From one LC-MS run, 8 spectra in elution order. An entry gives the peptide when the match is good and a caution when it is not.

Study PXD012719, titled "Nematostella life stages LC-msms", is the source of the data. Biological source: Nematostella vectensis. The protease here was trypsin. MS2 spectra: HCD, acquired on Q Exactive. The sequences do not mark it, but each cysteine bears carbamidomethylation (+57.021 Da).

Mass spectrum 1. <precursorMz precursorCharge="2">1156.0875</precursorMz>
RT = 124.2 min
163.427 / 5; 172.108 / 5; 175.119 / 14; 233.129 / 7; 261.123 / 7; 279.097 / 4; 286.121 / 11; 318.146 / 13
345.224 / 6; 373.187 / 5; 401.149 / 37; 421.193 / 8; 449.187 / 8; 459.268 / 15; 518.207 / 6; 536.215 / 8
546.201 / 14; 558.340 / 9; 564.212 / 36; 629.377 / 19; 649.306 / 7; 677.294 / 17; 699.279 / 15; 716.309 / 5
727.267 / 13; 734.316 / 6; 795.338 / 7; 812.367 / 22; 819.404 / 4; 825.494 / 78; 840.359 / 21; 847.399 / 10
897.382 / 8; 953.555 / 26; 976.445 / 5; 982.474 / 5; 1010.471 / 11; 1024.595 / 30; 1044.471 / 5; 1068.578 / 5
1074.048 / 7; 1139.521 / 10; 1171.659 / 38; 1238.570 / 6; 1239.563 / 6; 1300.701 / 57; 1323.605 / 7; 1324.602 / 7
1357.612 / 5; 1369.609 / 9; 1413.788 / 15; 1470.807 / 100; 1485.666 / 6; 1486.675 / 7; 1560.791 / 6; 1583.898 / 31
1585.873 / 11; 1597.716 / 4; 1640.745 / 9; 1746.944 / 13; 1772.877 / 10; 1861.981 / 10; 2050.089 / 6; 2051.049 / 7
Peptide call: YPGMDYIGIEFAQPVAVNAVR isolated at M+1 (99%)
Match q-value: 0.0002; Neutral mass: 2310.160 Da (M+1 peak)
Fragment assignments: y(1) 175.12 | a(2) 233.13 | b(2) 261.12 | int DY 279.10 | int PGM 286.12 | b(3) 318.15 | y(3) 345.22 | int PGMD 401.15 | a(4) 421.19 | b(4) 449.19 | y(4) 459.27 | a(5) 536.22 | b(5)-H2O 546.20 | y(5) 558.34 | b(5) 564.21 | y(6) 629.38 | int PGMDYI 677.29 | a(6) 699.28 | b(6) 727.27 | a(7) 812.37 | y(8) 825.49 | b(7) 840.36 | b(8) 897.38 | y(9) 953.56 | a(9) 982.47 | b(9) 1010.47 | y(10) 1024.60 | y(20)²⁺ 1074.05 | b(10) 1139.52 | y(11) 1171.66 | y(12) 1300.70 | b(12) 1357.61 | y(13) 1413.79 | y(14) 1470.81 | b(13) 1485.67 | b(13) 13C 1486.68 | y(15) 1583.90 | y(16) 1746.94 | y(17) 1861.98

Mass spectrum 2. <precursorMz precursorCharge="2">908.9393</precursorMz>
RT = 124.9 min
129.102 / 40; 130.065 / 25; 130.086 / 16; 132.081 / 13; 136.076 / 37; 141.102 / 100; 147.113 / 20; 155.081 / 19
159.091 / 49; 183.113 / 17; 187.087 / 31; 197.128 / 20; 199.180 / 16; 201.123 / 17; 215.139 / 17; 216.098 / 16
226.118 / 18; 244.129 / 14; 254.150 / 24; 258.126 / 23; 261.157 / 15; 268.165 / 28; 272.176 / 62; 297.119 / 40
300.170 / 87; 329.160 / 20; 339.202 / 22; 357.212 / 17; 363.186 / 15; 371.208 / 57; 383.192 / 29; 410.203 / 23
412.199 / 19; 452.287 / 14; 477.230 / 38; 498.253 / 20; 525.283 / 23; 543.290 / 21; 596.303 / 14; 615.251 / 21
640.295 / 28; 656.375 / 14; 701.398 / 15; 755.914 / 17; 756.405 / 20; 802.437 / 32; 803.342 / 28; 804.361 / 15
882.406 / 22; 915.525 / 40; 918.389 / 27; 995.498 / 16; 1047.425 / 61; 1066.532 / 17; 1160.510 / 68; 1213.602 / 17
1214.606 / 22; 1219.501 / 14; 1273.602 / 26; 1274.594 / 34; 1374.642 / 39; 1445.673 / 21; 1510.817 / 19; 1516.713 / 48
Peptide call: IWAATLIEDYYNTDK isolated at M+1 (90%)
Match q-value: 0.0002; Neutral mass: 1815.864 Da (M+1 peak)
Fragment assignments: y(1)-H2O 129.10 | y(1)-NH3 130.09 | Y immonium 136.08 | y(1) 147.11 | W immonium 159.09 | int TL-H2O 197.13 | int TL 215.14 | int NT 216.10 | y(2)-H2O 244.13 | int WA 258.13 | a(2) 272.18 | b(2) 300.17 | int WAA 329.16 | int AATL 357.21 | y(3) 363.19 | b(3) 371.21 | y(4) 477.23 | b(5)-H2O 525.28 | b(5) 543.29 | y(5) 640.30 | b(6) 656.38 | y(7) 918.39 | y(8) 1047.43 | y(9) 1160.51 | y(10) 1273.60 | y(11) 1374.64 | y(12) 1445.67 | y(13) 1516.71

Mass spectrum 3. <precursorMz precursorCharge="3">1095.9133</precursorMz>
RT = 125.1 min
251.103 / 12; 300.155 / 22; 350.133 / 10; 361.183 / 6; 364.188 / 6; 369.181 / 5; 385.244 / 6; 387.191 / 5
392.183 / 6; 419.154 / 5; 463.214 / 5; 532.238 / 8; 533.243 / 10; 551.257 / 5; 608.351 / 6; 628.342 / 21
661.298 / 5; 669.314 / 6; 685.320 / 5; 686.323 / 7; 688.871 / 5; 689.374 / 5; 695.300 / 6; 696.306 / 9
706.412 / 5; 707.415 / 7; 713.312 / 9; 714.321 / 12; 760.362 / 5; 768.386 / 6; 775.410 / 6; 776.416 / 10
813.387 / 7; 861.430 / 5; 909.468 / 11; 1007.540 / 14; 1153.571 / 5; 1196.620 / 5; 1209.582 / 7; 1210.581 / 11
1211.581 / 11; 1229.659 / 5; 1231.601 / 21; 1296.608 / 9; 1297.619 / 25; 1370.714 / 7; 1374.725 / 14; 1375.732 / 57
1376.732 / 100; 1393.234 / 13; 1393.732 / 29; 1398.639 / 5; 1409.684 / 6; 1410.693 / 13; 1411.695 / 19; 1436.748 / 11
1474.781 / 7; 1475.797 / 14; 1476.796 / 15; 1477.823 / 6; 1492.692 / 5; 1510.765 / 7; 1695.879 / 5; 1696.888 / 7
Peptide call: LADISPSIAEDLKEAVYVSYLPTKEEYIK isolated at M+1 (60%); alternatively another sequence or form (40%)
Neutral mass: 3284.718 Da (M+1 peak)
Fragment assignments: b(3) 300.16 | y(8) 1007.54 | y(11) 1370.71 | y(24)²⁺ 1393.23 | y(24)²⁺ 13C 1393.73 | y(25)²⁺ 1436.75

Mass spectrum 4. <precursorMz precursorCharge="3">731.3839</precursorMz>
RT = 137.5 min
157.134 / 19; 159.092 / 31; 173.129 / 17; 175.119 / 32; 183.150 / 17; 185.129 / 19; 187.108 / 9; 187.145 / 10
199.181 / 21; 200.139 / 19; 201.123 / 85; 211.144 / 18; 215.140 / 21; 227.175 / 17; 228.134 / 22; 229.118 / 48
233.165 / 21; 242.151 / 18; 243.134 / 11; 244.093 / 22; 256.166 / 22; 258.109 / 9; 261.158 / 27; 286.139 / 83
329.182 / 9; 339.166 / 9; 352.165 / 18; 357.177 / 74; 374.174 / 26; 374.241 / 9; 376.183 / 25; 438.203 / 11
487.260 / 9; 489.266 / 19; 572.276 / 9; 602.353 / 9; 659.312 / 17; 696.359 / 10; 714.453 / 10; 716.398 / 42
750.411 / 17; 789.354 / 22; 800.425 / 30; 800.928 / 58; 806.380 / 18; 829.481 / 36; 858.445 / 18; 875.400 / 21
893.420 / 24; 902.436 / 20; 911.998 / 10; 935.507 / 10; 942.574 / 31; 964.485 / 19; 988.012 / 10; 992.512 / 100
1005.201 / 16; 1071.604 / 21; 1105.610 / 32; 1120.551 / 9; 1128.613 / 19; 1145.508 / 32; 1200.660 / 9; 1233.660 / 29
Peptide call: ERSQASFSVQELINLLDGGK isolated at M+1 (99%)
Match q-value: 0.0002; Neutral mass: 2191.130 Da (M+1 peak)
Fragment assignments: y(2)-NH3 187.11 | y(3) 261.16 | int LDG 286.14 | int VQE-H2O 339.17 | int VQE 357.18 | y(4) 376.18 | b(8)-H2O²⁺ 438.20 | y(5) 489.27 | b(5) 572.28 | y(6) 602.35 | b(6) 659.31 | y(7) 716.40 | b(7)-NH3 789.35 | b(7) 806.38 | y(8) 829.48 | b(8)-H2O 875.40 | b(8) 893.42 | y(9) 942.57 | y(10) 1071.60 | b(10) 1120.55

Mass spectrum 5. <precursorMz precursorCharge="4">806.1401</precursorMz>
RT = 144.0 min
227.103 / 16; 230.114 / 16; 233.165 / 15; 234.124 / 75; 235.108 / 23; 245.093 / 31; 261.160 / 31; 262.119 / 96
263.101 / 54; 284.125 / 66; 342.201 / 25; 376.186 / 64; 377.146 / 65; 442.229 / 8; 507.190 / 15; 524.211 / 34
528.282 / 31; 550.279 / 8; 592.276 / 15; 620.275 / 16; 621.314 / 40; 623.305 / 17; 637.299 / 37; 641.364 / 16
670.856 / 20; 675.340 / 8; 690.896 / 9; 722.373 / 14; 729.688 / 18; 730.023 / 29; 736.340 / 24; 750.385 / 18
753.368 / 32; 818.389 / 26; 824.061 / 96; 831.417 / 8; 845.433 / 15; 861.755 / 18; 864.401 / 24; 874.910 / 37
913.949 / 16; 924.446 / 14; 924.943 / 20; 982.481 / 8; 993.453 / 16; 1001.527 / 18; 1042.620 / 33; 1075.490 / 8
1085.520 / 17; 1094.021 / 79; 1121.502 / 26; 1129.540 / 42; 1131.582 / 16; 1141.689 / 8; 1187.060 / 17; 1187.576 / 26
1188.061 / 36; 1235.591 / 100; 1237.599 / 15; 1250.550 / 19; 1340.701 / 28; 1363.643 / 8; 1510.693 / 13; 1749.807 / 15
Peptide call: NFDFLIPDAPELVHTFLEQEQDASCKR isolated at M+2 (99%)
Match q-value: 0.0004; Neutral mass: 3220.531 Da (M+2 peak)
Fragment assignments: int PE 227.10 | int FL-CO 233.17 | a(2) 234.12 | int FD-CO 235.11 | b(2)-NH3 245.09 | int FL 261.16 | b(2) 262.12 | int FD 263.10 | int PDA 284.13 | int ELV 342.20 | int DFL 376.19 | b(3) 377.15 | b(4)-NH3 507.19 | b(4) 524.21 | y(4) 550.28 | b(5)-NH3 620.28 | y(5) 621.31 | int PDAPEL 623.31 | b(5) 637.30 | y(18)³⁺ 729.69 | y(18)³⁺ 13C 730.02 | y(6) 736.34 | b(6) 750.39 | y(19)³⁺ 753.37 | y(21)³⁺ 824.06 | y(22)³⁺ 861.76 | y(7) 864.40 | y(14)²⁺ 874.91 | y(15)²⁺ 924.45 | y(15)²⁺ 13C 924.94 | y(8) 993.45 | y(18)-NH3²⁺ 1085.52 | y(18)²⁺ 1094.02 | y(9) 1121.50 | y(19)²⁺ 1129.54 | y(20)²⁺ 1187.06 | y(21)²⁺ 1235.59 | y(10) 1250.55 | y(11) 1363.64 | y(12) 1510.69

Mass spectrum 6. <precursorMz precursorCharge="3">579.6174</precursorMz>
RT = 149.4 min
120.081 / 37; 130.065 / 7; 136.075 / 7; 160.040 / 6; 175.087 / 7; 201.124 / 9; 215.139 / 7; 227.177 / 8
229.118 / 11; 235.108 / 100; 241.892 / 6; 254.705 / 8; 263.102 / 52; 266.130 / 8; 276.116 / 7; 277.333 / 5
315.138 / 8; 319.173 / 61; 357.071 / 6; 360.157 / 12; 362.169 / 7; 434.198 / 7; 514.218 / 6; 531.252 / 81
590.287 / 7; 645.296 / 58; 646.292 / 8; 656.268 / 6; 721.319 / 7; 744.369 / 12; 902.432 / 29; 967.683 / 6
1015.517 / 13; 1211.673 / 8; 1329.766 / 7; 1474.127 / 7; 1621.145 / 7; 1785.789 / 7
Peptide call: DFVDLMLSAVNPDGSR isolated at M+1 (99%)
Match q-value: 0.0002; Neutral mass: 1735.830 Da (M+1 peak)
Fragment assignments: F immonium 120.08 | int LS 201.12 | int DL 229.12 | a(2) 235.11 | b(2) 263.10 | y(5)²⁺ 266.13 | y(3) 319.17 | int DLM 360.16 | b(3) 362.17 | y(4) 434.20 | y(5) 531.25 | b(5) 590.29 | y(6) 645.30 | b(6) 721.32 | y(7) 744.37 | y(9) 902.43 | y(10) 1015.52

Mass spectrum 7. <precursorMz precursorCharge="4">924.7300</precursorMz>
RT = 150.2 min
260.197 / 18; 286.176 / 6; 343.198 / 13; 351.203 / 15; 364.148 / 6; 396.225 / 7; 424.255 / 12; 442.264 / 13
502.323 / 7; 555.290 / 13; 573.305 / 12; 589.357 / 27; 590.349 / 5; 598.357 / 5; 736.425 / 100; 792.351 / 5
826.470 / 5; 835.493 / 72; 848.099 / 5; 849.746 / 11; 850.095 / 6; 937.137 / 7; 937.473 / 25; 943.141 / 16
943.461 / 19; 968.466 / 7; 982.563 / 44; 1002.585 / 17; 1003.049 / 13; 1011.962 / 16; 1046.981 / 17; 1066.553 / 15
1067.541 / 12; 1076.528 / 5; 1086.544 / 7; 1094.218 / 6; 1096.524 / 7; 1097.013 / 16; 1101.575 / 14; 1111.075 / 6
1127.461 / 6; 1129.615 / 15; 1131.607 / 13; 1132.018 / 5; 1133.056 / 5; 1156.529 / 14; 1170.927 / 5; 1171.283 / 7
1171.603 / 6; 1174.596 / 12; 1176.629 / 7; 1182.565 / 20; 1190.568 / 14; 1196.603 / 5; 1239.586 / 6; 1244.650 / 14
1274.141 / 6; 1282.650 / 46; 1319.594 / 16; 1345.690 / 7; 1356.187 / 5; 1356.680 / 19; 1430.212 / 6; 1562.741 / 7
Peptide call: ALTQLAEVEEKIEALHVEQSETDFFVFSELLK isolated at M+3 (90%)
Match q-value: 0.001; Neutral mass: 3694.891 Da (M+3 peak)
Fragment assignments: y(2) 260.20 | b(3) 286.18 | int LTQ 343.20 | int TDF 364.15 | b(4)-H2O 396.23 | int KIEA 442.26 | y(4) 502.32 | y(5) 589.36 | b(6) 598.36 | y(6) 736.43 | b(8) 826.47 | y(7) 835.49 | y(8) 982.56 | b(19)²⁺ 1066.55 | b(10)-NH3 1067.54 | b(20)-NH3²⁺ 1101.58 | y(19)-H2O²⁺ 1111.08 | y(9) 1129.62 | b(21)²⁺ 1174.60 | y(10) 1244.65 | b(23)-NH3²⁺ 1274.14 | b(23)²⁺ 1282.65 | y(11) 1345.69 | b(24)²⁺ 1356.19 | b(24)²⁺ 13C 1356.68

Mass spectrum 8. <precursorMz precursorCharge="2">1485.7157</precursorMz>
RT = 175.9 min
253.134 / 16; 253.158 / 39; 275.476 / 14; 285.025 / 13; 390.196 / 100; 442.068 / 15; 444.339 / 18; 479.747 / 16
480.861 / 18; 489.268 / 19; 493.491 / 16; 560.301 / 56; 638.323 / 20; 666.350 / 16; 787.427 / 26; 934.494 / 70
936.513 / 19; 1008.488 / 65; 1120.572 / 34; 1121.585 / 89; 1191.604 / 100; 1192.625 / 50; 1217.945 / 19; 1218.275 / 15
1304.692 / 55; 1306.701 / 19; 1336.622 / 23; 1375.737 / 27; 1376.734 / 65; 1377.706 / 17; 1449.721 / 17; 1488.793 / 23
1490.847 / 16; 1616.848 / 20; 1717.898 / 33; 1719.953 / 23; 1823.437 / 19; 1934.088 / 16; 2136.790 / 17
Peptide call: TMQEMDDDATLTQLALAWFNLAVGGEK isolated at M+2 (90%)
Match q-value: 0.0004; Neutral mass: 2969.417 Da (M+2 peak)
Fragment assignments: y(4) 390.20 | y(5) 489.27 | y(6) 560.30 | y(8) 787.43 | y(9) 934.49 | y(10) 1120.57 | y(10) 13C 1121.59 | y(11) 1191.60 | y(12) 1304.69 | y(13) 1375.74 | y(13) 13C 1376.73 | y(14) 1488.79 | y(15) 1616.85 | y(16) 1717.90